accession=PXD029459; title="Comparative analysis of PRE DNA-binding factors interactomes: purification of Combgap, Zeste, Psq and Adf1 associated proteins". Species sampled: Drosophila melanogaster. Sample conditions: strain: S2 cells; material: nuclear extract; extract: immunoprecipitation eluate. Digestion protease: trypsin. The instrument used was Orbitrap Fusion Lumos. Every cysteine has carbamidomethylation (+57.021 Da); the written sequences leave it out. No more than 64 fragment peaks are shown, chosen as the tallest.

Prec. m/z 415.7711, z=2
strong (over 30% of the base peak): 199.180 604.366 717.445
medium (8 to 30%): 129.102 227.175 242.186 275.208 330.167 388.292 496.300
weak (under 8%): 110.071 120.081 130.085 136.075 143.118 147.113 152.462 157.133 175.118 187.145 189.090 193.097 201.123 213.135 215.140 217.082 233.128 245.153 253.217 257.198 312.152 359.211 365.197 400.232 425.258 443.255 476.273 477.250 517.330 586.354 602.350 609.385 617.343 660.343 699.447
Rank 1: LLSELKK, secure, 99%
Modified residues: none
Precursor error: +0.4 ppm
Matched intensity: 79%
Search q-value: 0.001
Neutral mass: 829.528 Da
Peak labels: y1-H2O at 129.102, y1-NH3 at 130.085, y1 at 147.113, a2 at 199.180, LS internal at 201.123, SE internal at 217.082, b2 at 227.175, LK internal at 242.186, y2-H2O at 257.198, y2 at 275.208, LSE-H2O internal at 312.152, LSE internal at 330.167, y3 at 388.292, b4 at 443.255, y4 at 517.330, y5-H2O at 586.354, y5 at 604.366, y6-H2O at 699.447, y6 at 717.445